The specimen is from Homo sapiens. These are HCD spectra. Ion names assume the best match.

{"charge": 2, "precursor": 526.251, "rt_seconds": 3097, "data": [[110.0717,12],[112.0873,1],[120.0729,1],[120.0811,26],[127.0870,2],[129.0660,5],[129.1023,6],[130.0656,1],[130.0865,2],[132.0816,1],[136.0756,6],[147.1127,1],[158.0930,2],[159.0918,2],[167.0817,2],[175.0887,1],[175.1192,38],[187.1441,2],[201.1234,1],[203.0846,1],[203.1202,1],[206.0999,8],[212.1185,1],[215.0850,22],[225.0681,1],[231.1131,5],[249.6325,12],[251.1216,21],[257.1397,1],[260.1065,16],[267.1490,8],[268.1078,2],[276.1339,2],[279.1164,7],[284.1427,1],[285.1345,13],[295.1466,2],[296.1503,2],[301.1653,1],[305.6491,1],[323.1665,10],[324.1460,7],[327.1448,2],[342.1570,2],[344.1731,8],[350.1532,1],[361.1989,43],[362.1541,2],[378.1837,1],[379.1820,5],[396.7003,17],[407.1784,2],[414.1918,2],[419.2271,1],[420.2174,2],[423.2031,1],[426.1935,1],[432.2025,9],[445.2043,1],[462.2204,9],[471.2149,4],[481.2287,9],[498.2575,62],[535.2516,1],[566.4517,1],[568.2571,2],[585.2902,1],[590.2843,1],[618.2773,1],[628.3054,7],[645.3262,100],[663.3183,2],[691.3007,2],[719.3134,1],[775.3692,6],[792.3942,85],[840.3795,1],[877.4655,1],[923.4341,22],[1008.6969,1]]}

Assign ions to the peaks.
175.1192  y1
361.1989  y2
498.2575  y3
645.3262  y4
323.1665  y4(2+)
792.3942  y5
396.7003  y5(2+)
923.4341  y6
462.2204  y6(2+)
129.0660  b2
260.1065  b3
407.1784  b4
691.3007  b6
158.0930  y1-NH3
344.1731  y2-NH3
481.2287  y3-NH3
628.3054  y4-NH3
775.3692  y5-NH3
379.1820  a4
175.0887  internal-AM-CO
203.0846  internal-AM
251.1216  internal-MF-CO
257.1397  internal-FH-CO
267.1490  internal-FF-CO
279.1164  internal-MF
285.1345  internal-FH
295.1466  internal-FF
296.1503  internal-HW-CO
324.1460  internal-HW
350.1532  internal-AMF
432.2025  internal-FFH
471.2149  internal-FHW
110.0717  imm H
112.0873  imm R-NH3
120.0811  imm F
159.0918  imm W

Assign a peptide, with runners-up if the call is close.
GAMFFHWR (high)

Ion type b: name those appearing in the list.
b2, b3, b4 and b6.

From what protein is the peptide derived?
DNA methyltransferase 1-associated protein 1 (DMAP1, Q9NPF5), residues 108 to 115.

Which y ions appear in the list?
y1, y2, y3, y4, y5 and y6.

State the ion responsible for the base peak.
Peak m/z 645.3262 -> y4: the last 4 residues (FHWR), charge 1+.